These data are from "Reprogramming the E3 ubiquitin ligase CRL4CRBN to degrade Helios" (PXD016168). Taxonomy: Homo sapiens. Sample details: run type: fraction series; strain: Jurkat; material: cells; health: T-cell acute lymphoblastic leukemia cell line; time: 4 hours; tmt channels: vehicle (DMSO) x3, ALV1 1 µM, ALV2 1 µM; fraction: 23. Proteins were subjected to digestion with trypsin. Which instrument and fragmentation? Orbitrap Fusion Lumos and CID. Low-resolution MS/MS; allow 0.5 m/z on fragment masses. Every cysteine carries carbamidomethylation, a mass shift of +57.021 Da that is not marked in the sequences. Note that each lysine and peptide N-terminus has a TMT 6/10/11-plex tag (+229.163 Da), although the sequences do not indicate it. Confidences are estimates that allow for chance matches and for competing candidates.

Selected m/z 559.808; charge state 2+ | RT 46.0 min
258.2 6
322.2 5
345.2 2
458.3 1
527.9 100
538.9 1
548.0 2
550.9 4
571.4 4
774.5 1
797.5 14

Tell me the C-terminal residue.
It is arginine (R).

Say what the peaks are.
- b5, 797.5
- y2, 322.2
- p-H2O²⁺, 550.9
- b3, 571.4
- b1, 345.2
- b2, 458.3
- y6, 774.5

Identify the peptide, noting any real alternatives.
DLLPEM[Oxidation]R
ID confidence: confident
Close rivals: none in contention

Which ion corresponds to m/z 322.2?
Identity of m/z 322.2: y2 - the last 2 residues (MR), charge 1+.

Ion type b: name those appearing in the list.
b1, b2, b3 and b5.

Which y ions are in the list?
y2 and y6.

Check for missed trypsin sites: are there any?
Missed cleavages: none.